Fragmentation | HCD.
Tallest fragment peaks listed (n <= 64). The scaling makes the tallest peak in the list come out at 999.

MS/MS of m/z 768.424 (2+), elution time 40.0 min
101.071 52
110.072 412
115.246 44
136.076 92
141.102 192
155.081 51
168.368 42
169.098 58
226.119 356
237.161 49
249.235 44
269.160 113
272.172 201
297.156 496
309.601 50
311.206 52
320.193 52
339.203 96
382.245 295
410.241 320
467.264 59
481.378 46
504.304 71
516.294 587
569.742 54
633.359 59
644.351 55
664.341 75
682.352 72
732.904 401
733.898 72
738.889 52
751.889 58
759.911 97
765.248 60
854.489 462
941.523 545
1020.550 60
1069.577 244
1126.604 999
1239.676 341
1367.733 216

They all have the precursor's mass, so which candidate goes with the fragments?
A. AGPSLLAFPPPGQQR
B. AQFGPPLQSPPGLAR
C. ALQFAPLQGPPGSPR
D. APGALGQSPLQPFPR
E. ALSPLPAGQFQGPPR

Best fit: D

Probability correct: 99%
Peak annotations:
y10	1126.604
y4	516.294
y8	941.523
b4	297.156
y7	854.489
y14 2+	732.904
b3	226.119
y11	1239.676
b5	410.241
a5	382.245
y9	1069.577
y13	1367.733
y2	272.172
a2	141.102
a4	269.160
p-NH3 2+	759.911
internal-PLQ	339.203
b8-H2O	664.341
b8	682.352
b11	1020.550
b6	467.264
b2	169.098
y5	644.351
imm. Q	101.071
internal-PG	155.081